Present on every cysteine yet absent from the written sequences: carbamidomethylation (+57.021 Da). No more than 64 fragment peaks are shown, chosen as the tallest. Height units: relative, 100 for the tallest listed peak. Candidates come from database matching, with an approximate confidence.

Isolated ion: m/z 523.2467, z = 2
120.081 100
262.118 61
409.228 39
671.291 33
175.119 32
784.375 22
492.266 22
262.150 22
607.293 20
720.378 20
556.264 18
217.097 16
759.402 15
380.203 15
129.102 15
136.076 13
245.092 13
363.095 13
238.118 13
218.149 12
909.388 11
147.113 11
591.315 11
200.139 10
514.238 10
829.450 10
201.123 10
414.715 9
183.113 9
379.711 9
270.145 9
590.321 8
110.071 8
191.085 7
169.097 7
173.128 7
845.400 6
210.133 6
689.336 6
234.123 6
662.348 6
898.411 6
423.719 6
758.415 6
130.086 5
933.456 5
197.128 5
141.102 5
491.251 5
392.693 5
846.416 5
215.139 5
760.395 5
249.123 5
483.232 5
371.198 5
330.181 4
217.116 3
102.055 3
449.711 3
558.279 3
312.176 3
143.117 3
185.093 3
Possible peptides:
* FNIDM[Oxidation]PHR | 99%
Modifications: oxidation on M5
Molecular formula: C45H68N14O13S
Precursor error: -2.2 ppm
Observed mass: 1044.479 Da
Fragment annotation: {"110.071": "Imm-H", "120.081": "Imm-F", "175.119": "y1", "234.123": "a2", "245.092": "b2-17", "262.118": "b2", "312.176": "y2", "392.693": "y6^2", "409.228": "y3", "449.711": "y7^2", "491.251": "p-64^2", "492.266": "y4-64", "514.238": "p-18^2", "556.264": "y4", "607.293": "y5-64", "671.291": "y5", "720.378": "y6-64", "784.375": "y6", "898.411": "y7"}

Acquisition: organism=Homo sapiens. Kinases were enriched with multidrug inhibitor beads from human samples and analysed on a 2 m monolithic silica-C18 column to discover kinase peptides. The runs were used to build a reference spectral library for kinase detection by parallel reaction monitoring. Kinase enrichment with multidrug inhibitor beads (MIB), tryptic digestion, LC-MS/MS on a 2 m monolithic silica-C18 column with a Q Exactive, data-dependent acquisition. The sample: extract: multidrug inhibitor bead kinase enrichment; method: 2 m monolithic silica-C18 column, Q Exactive. Peptides were generated by digestion with trypsin. The spectra were recorded with HCD fragmentation.